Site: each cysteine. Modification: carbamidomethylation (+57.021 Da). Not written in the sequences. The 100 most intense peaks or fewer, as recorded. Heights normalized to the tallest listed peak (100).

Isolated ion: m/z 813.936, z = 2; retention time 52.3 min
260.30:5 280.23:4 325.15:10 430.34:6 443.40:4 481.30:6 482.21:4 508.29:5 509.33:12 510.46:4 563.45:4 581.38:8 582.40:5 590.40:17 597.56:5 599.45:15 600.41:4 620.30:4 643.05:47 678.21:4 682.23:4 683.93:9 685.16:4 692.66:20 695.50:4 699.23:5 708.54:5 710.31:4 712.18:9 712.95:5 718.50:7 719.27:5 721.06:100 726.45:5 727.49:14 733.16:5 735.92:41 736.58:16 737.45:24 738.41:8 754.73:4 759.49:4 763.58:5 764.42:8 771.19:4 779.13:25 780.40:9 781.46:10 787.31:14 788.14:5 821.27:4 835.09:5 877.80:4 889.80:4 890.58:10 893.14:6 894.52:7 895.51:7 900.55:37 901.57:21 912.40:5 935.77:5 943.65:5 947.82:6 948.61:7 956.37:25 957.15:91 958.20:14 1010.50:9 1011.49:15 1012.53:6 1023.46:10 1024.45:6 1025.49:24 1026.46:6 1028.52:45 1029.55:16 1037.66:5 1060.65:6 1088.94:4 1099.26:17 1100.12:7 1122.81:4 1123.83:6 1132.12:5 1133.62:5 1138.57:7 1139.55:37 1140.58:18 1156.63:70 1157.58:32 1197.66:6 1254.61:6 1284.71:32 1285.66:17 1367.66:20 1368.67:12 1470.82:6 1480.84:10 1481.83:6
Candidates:
1. GVSVKQQYFCGILK (confidence 0.99)
Calculated monoisotopic mass: 1625.8599 Da; Intensity explained: 51%; Bond coverage: 12 of 13; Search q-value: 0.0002; Neutral mass: 1625.857 Da
Interpreted peaks: 260.30 = y2 +LK, 430.34 = y4 +GI, 590.40 = y5 +C, 737.45 = y6 +F, 900.55 = y7 +Y, 1028.52 = y8 +Q, 1156.63 = y9 +Q, 1284.71 = y10 +K, 643.05 = y10++, 692.66 = y11++ +V, 1470.82 = y12 +S, 735.92 = y12++, 599.45 = b6, 727.49 = b7 +Q, 890.58 = b8 +Y, 1037.66 = b9 +F, 1197.66 = b10 +C, 1254.61 = b11 +G, 1367.66 = b12 +I, 1480.84 = b13 +L, 1011.49 = y8-NH3, 1138.57 = y9-H2O, 1139.55 = y9-NH3, 325.15 = b4-H2O, 581.38 = b6-H2O, 443.40 = a5, 600.41 = b6 M+1, 738.41 = y6 M+1, 901.57 = y7 M+1, 1012.53 = y8-NH3 M+1, 1029.55 = y8 M+1, 1140.58 = y9-NH3 M+1, 1157.58 = y9 M+1, 1285.66 = y10 M+1, 1368.67 = b12 M+1, 1481.83 = b13 M+1

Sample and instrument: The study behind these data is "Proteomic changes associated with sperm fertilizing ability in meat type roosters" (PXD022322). Sample organism: Gallus gallus. Conditions of this sample: material: spermatozoa. Cleaved with trypsin. Analysis was carried out on LTQ Orbitrap Velos. Fragment tolerance: 0.5 m/z.